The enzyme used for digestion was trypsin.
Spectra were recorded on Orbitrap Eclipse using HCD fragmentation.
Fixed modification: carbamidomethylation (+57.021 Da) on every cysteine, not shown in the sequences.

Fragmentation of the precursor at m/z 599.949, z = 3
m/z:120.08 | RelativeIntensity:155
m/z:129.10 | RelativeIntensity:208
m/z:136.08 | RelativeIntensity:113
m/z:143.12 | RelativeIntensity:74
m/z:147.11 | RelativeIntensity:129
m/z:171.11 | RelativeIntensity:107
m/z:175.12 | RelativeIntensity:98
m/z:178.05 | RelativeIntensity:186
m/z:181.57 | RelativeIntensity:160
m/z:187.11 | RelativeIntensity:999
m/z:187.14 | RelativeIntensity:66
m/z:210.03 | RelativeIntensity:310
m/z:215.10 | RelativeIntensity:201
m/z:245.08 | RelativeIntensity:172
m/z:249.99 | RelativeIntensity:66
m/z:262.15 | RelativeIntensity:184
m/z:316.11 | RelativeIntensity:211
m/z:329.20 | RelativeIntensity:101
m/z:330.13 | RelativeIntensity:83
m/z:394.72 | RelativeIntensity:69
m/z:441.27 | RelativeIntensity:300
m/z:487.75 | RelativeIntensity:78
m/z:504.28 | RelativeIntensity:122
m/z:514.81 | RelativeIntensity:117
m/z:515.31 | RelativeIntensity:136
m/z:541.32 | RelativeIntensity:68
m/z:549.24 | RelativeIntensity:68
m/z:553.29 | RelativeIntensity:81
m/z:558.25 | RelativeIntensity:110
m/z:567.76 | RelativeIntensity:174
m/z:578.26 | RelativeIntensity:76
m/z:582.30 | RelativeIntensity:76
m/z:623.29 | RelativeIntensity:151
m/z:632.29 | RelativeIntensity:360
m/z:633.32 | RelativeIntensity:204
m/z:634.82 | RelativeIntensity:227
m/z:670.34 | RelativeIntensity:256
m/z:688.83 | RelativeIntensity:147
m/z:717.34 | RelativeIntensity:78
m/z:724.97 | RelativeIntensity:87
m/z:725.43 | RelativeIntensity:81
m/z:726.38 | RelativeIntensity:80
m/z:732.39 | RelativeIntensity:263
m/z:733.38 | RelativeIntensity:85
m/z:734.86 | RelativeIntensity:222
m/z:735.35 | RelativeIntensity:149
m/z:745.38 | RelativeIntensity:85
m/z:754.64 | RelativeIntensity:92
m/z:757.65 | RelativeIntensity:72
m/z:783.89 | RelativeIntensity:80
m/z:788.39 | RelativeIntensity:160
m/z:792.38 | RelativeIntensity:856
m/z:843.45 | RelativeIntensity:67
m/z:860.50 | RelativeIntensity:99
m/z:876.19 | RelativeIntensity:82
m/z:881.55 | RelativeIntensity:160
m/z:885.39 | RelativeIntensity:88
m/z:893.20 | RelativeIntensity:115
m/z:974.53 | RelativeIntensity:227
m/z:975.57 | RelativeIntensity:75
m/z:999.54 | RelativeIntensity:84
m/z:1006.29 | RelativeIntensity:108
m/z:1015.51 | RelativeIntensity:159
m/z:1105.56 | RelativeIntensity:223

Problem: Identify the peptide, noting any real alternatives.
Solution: DVDEAYMNKVELESR (firm)

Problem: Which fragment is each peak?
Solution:
- 187.11: a2
- 792.38: y13^2
- 732.39: y6
- 670.34: y11^2
- 974.53: y8
- 634.82: y10^2
- 1105.56: y9
- 734.86: y12^2
- 316.11: int DEA
- 633.32: y5
- 215.10: b2
- 262.15: y2
- 245.08: int DE
- 504.28: y4
- 136.08: imm(Y)
- 860.50: y7
- 175.12: y1
- 330.13: b3
- 553.29: y9^2
- 843.45: y7-17

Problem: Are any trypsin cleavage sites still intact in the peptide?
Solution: 1, located after K9.